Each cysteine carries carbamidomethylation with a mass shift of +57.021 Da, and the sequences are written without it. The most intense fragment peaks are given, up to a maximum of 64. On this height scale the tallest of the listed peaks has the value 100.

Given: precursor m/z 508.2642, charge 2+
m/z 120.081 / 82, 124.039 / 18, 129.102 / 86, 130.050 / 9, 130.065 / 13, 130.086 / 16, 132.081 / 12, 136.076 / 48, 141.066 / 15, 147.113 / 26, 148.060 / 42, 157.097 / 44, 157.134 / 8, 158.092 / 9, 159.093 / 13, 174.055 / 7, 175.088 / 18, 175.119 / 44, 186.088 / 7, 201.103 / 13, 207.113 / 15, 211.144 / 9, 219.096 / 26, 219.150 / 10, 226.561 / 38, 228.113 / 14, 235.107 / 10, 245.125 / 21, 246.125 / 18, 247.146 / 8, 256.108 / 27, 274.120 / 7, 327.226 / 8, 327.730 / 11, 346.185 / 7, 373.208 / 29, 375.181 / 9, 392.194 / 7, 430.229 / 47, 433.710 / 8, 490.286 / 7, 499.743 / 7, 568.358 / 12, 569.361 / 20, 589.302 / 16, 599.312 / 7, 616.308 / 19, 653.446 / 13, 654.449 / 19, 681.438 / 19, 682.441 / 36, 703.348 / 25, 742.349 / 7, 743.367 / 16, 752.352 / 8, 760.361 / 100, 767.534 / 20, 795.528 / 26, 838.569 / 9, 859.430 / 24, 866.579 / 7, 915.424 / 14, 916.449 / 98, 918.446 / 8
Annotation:
m/z 129.102: a2
m/z 130.086: y1-NH3
m/z 147.113: y1
m/z 157.097: b2
m/z 159.093: immonium W
m/z 373.208: y3
m/z 430.229: y4
m/z 616.308: y5
m/z 742.349: y7-H2O
m/z 760.361: y7
m/z 859.430: y8
m/z 916.449: y9
Sequence: VGVGSWGPEK, near certain, 99%
PTMs: none; Monoisotopic mass: 1014.5134 Da; Intensity explained: 36%; Bond coverage: 7 of 9; From protein: tRNA pseudouridine synthase A (truA, H9UAR9); Neutral mass: 1014.514 Da; Order taken from the database: G4-S5, P8-E9

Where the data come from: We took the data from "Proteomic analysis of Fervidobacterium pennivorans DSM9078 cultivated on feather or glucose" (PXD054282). The biological material was derived from Fervidobacterium pennivorans DSM 9078. Recorded for this sample: strain: DSM 9078; genome: CP003260. Protease for the digest: trypsin. MS instrument: Orbitrap Exploris 480.